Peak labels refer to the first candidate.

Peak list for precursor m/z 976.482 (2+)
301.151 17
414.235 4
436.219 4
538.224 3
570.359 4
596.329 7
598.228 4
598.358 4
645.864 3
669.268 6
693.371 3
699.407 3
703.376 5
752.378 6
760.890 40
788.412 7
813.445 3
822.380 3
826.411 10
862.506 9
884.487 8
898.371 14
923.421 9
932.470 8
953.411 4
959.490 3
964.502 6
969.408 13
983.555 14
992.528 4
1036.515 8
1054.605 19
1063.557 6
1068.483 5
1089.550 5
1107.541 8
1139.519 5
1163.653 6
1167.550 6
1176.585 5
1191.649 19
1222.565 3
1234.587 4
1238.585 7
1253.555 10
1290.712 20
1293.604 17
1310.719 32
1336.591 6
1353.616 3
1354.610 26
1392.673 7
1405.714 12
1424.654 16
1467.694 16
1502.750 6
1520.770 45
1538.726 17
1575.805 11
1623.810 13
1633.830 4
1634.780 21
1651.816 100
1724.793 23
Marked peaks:
- y3+, 301.151
- y8+, 898.371
- y9+, 969.408
- y10+, 1068.483
- y11+, 1139.519
- y12+, 1253.555
- y13+, 1354.610
- y14+, 1467.694
- y15+, 1538.726
- y17+, 1724.793
- b4+, 414.235
- b6+, 598.358
- b7+, 699.407
- b8+, 813.445
- b9+, 884.487
- b10+, 983.555
- b12+, 1191.649
- b12++, 596.329
- b13+, 1290.712
- b13++, 645.864
- b14++, 703.376
- b15+, 1520.770
- b15++, 760.890
- b16+, 1651.816
- b16++, 826.411
- y13-H2O+, 1336.591
- b15-H2O+, 1502.750
- b15-NH3++, 752.378
- b16-NH3+, 1634.780
- a6+, 570.359
- a12+, 1163.653
- a16+, 1623.810
Match: KVADALTNAVAHVDDMPNA
Assignment confidence: very high, 99%
Calculated mass: 1950.9469 Da | Explained intensity: 67% | Bonds covered: 14 of 18 | Protein: Hemoglobin subunit alpha (HBA1, P69905) | Protein's organism: Homo sapiens | Observed mass: 1950.949 Da | Cleavage: one end was not made by the enzyme | Order taken from the database: K1-V2, A3-D4, P17-A19

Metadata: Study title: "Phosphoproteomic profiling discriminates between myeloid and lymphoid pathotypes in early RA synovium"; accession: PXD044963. Organism: Homo sapiens. Enzyme used for proteolysis: trypsin. The instrument in this experiment was Q Exactive.